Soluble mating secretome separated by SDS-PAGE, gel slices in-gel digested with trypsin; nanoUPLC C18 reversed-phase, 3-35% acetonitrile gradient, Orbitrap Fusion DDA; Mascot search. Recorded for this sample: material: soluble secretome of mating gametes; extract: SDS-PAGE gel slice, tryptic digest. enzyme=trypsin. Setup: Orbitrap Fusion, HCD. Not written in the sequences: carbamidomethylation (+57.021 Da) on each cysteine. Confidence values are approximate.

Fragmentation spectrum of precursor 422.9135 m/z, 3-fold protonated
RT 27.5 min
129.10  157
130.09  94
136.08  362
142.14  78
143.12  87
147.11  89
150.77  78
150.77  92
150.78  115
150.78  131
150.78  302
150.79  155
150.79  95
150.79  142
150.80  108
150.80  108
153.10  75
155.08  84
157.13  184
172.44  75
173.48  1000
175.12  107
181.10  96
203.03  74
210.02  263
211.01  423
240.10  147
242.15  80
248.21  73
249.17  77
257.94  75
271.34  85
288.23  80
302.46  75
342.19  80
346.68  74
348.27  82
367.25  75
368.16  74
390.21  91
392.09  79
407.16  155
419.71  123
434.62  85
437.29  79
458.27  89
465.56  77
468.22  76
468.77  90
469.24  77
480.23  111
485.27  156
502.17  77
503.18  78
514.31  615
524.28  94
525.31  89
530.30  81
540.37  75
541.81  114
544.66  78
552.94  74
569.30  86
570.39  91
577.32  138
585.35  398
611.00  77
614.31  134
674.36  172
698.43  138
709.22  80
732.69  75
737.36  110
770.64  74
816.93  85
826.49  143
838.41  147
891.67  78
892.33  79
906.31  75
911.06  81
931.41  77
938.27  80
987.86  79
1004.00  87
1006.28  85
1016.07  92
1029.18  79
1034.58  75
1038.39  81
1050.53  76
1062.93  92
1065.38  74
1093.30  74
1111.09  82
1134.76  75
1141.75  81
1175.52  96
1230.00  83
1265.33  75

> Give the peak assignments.
* 514.31 = y5
* 585.35 = y6
* 157.13 = a2
* 129.10 = y1-H2O
* 826.49 = y8
* 698.43 = y7
* 577.32 = y11 2+
* 541.81 = y10 2+
* 130.09 = y1-NH3
* 147.11 = y1
* 569.30 = b5

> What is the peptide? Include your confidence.
LAQQQLAGGRPK
ID confidence: 0.99
Other contenders: n/a

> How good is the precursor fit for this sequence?
The theoretical m/z is 422.9141, which gives an error of -1.4 ppm.